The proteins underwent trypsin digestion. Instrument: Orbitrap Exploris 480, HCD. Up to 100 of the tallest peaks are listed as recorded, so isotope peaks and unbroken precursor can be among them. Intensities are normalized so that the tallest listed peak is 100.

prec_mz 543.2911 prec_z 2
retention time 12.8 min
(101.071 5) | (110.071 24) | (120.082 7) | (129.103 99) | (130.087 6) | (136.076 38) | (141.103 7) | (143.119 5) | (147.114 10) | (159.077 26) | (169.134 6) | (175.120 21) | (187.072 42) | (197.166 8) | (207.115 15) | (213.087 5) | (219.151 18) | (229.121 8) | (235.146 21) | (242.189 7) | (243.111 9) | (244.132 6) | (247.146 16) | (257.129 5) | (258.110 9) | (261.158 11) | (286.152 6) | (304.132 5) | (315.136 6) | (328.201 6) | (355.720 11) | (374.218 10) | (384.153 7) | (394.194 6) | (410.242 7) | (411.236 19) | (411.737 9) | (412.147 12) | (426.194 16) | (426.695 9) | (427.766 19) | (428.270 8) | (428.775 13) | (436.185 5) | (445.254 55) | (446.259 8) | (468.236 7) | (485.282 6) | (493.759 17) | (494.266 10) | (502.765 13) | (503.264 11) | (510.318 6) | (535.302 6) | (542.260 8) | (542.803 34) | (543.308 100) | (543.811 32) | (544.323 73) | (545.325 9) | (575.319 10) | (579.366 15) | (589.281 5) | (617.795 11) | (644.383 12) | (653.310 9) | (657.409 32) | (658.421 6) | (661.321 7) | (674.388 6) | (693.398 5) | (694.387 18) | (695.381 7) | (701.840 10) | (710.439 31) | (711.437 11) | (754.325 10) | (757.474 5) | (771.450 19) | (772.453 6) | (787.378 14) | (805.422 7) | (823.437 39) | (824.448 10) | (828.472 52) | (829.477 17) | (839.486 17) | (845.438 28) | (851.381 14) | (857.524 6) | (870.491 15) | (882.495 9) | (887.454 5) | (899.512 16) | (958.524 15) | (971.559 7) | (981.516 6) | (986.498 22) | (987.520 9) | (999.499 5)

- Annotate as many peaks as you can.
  [(101.071, "immonium Q"), (159.077, "a2"), (175.120, "y1"), (187.072, "b2"), (243.111, "int(AGN)"), (258.110, "b3"), (286.152, "y2-NH3"), (315.136, "b4"), (374.218, "y3"), (412.147, "b5-NH3"), (445.254, "y4"), (446.259, "y4 isotope"), (657.409, "y6"), (771.450, "y7"), (772.453, "y7 isotope"), (828.472, "y8"), (829.477, "y8 isotope"), (899.512, "y9")]

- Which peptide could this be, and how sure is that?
  DAAGNLVAAQR (prob. 0.99)

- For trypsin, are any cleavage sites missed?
  No, none.